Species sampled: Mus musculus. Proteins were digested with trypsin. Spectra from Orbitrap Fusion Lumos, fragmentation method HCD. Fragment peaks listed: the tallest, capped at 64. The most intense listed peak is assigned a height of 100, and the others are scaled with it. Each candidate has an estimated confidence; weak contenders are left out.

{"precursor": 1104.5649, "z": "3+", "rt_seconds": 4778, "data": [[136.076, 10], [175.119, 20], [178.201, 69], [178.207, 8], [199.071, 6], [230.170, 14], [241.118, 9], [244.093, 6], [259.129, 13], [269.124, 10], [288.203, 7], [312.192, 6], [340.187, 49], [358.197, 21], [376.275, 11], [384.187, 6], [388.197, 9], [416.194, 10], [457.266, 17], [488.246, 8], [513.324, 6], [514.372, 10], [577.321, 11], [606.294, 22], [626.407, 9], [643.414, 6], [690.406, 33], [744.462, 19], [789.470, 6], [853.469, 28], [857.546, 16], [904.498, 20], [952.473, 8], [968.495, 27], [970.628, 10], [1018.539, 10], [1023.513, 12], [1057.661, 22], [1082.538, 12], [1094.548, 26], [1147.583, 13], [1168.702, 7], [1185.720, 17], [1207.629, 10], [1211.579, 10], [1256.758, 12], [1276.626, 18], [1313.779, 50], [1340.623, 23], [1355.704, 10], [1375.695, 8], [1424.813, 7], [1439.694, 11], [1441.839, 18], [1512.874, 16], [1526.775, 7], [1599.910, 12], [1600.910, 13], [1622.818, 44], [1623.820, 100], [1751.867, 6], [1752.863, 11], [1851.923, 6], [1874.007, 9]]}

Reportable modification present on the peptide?
Yes, the peptide bears a TMT 6/10/11-plex tag on the N-terminus and oxidation on M1.

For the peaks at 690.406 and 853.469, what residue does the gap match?
The separation is 163.063, consistent with tyrosine (Y) at residue mass 163.063.

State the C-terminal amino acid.
R, arginine.

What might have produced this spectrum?
[TMT6plex]-M[Oxidation]VTLYDNEEVGSESAQGAQSLLTELILR
Confidence: firm, 99%

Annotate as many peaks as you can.
y1 (175.12) | y2 (288.20) | y4 (514.37) | y5 (643.41) | y6 (744.46) | y7 (857.55) | y8 (970.63) | y9 (1057.66) | y10 (1185.72) | y11 (1256.76) | y12 (1313.78) | y13 (1441.84) | y14 (1512.87) | y15 (1599.91) | b3 (577.32) | b4 (690.41) | b5 (853.47) | b6 (968.50) | b7 (1082.54) | b8 (1211.58) | b9 (1340.62) | b10 (1439.69) | y10-NH3 (1168.70) | y13-NH3 (1424.81) | b3-CH4SO (513.32) | b4-CH4SO (626.41) | b5-CH4SO (789.47) | b6-CH4SO (904.50) | b7-CH4SO (1018.54) | b8-CH4SO (1147.58) | b9-CH4SO (1276.63) | b10-CH4SO (1375.70) | internal LLTE (457.27) | immonium Y (136.08) | tag ion (230.17) | y15 13C (1600.91)

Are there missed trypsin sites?
None were missed.

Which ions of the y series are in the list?
y1, y2, y4, y5, y6, y7, y8, y9, y10, y11, y12, y13, y14 and y15.